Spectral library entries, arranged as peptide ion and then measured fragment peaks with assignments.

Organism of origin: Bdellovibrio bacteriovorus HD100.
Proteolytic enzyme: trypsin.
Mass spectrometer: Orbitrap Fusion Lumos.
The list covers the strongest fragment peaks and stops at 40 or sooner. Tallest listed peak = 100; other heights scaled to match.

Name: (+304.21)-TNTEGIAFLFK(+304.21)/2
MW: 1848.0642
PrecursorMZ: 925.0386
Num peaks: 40
226.818 25
230.170 26
232.176 10
233.179 15
305.213 28 whole tag
388.287 12
406.261 37 b1
451.319 87 y1
460.752 7
520.303 23 b2
593.358 11 a3
598.387 87 y2
621.352 23 b3
711.471 59 y3
722.401 13 a4
750.393 58 b4
807.415 81 b5
858.539 60 y4
892.505 40 a6
916.032 19 parent-H2O 2+
920.498 85 b6
929.575 71 y5
991.535 100 b7
1042.657 10 y6
1099.681 36 y7
1110.609 14 a8
1138.603 82 b8
1228.724 12 y8
1251.688 53 b9
1329.771 11 y9
1398.758 23 b10
1443.807 12 y10
1544.862 9
1619.906 11
1670.918 11
1674.919 7
1687.933 48
1688.934 94
1691.941 71
1693.950 51
Assignment confidence: very strong

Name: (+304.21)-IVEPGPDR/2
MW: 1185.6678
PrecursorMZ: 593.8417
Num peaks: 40
175.119 29 y1
213.087 3 PD internal
226.822 10
230.169 3
233.181 3
285.009 3
305.214 8 whole tag
327.167 4
355.070 4
356.071 4
367.161 7 PGPD internal
370.172 10 y3-NH3
384.188 6
387.199 3 y3
390.304 11 a1
418.299 27 b1
427.194 4 y4-NH3
481.239 8
507.220 4
517.367 16 b2
523.261 3 y5-H2O
524.246 24 y5-NH3
541.273 100 y5
572.829 3
618.413 5 a3
646.410 48 b3
670.315 5 y6
769.384 13 y7
782.472 3 b5-H2O
800.486 8 b5
852.428 3
882.469 4
954.505 4
957.513 5
1008.514 8
1012.550 9
1025.538 61
1026.538 85
1029.548 61
1031.556 64
Assignment confidence: very strong

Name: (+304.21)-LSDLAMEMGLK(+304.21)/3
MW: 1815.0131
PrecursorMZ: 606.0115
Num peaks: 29
202.619 5
219.899 4
226.822 100
230.170 5
233.095 4 ME-CO internal
261.091 7 ME internal
305.214 8 whole tag
338.451 5
360.602 4
377.331 4
388.285 5
402.743 12
404.282 5
418.299 6 b1
451.319 62 y1
493.292 6
561.361 10
562.352 5
564.403 15 y2
620.357 33 b3
621.424 33 y3
733.441 30 b4
745.255 6
752.466 13 y4
804.476 68 b5
881.511 5 y5
935.517 8 b6
953.595 4
1064.568 7 b7
Assignment confidence: very strong